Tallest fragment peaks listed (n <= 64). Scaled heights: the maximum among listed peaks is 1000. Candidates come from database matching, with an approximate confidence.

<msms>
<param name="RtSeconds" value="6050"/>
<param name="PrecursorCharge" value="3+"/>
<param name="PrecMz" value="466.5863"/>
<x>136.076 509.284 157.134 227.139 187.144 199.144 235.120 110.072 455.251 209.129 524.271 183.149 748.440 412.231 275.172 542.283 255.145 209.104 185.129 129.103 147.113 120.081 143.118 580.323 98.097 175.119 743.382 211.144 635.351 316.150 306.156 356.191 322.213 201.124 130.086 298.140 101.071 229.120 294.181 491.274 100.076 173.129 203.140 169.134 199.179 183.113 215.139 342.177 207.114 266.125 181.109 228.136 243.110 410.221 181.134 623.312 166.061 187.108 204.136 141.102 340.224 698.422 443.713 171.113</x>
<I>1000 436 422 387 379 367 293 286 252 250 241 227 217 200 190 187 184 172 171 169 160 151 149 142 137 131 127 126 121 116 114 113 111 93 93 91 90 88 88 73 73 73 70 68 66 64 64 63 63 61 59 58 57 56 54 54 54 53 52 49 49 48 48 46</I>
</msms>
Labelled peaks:
147.113: y1
204.136: y2
275.172: y3
412.231: y4
509.284: y5
255.145: y5^2
580.323: y6
743.382: y7
227.139: b2
340.224: b3
455.251: b4
542.283: b5
129.103: y1-H2O
130.086: y1-NH3
187.108: y2-NH3
209.129: b2-H2O
322.213: b3-H2O
524.271: b5-H2O
98.097: a1
199.144: a2
173.129: SL-CO internal
181.109: HA-CO internal
183.113: SL-H2O internal
187.144: TL-CO internal
201.124: SL internal
209.104: HA internal
215.139: TL internal
229.120: LD internal
235.120: PH internal
266.125: HAG internal
298.140: LDS-H2O internal
306.156: APH internal
316.150: LDS internal
110.072: immonium H
136.076: immonium Y
Peptide matches: {"[Delta:H(2)C(2)]-VTLDSLYAPHAGK": "90%"}
Modified residues: an acetaldehyde adduct on the N-terminus
Calculated mass: 1396.7351 Da
Backbone bonds with an ion: 11 of 12
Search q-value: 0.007
Observed mass: 1396.737 Da

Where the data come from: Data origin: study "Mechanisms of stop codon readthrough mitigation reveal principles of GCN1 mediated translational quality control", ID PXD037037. Species in the dataset: Caenorhabditis elegans and Homo sapiens. Protease used: trypsin. Fragmentation: HCD; instrument: Q Exactive HF.